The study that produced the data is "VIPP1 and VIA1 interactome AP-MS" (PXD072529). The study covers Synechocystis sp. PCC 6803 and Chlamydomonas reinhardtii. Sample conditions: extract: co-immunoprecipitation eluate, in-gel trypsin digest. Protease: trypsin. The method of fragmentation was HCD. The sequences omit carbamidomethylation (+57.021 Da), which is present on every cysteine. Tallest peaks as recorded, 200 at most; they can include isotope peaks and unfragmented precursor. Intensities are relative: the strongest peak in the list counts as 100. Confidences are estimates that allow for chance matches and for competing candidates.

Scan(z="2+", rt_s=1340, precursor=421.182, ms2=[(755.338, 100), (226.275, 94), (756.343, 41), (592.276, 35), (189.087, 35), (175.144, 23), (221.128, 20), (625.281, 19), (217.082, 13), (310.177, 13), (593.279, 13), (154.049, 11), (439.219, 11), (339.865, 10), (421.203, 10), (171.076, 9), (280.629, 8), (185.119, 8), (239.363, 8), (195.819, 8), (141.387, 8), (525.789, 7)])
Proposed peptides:
- SEADEYK | fairly high
PTMs: none
Calculated monoisotopic mass: 840.3501 Da
Cleavages seen: 3 of 6
Residues the ladder does not order: S1-E2, A3-D4, Y6-K7
Peak identities:
310.177 y2
439.219 y3
625.281 y5
217.082 b2
189.087 a2